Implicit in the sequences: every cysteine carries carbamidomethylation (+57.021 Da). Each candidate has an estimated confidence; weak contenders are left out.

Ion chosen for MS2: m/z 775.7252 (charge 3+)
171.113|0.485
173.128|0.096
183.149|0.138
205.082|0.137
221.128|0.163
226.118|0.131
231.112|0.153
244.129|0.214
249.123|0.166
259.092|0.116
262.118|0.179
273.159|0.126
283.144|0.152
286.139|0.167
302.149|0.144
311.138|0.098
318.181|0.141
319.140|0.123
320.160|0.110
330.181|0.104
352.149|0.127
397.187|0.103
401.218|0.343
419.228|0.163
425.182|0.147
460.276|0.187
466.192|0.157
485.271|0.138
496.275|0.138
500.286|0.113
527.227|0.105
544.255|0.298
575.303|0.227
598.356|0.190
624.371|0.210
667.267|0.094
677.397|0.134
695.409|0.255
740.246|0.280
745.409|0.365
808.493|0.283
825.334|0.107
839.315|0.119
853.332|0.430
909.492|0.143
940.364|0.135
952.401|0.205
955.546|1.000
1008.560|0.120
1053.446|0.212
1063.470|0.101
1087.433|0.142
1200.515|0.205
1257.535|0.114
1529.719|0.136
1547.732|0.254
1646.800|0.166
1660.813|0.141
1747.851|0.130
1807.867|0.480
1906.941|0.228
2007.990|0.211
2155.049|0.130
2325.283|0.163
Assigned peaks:
y(4): 460.276
y(5): 575.303
y(7): 745.409
y(9): 955.546
y(17): 1807.867
y(18): 1906.941
y(19): 2007.990
y(20): 2155.049
b(2): 171.113
b(3): 318.181
b(4): 419.228
b(12): 1257.535
b(4)-H2O: 401.218
b(5)-H2O: 500.286
int(VGE): 286.139
int(AFT-H2O): 302.149
int(AFT): 320.160
int(PIGID): 496.275
int(PIGIDK): 624.371
Leading candidate: VAFTVGEGEDHDIPIGIDKALE
Reliability: 0.90
Also possible: nothing close
Modified residues: none
Calculated mass: 2324.1536 Da
Error: +0.1 ppm
Explained intensity: 40%
Bonds covered: 9 of 21
Protein: Peptidyl-prolyl cis-trans isomerase FKBP5 (FKBP5, Q13451)
Position in protein: 186-207
Organism: Homo sapiens

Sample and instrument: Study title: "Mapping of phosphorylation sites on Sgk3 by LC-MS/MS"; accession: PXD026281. The analysed material came from Homo sapiens. Conditions of this sample: strain: HEK 293T cells (expression host); material: purified recombinant Sgk3 protein; extract: GluC digest. Digestion enzyme: Glu-C. These spectra were measured on Q Exactive. These are deconvoluted peaks, so an ion of higher charge, the precursor included, can appear at its 1+ m/z.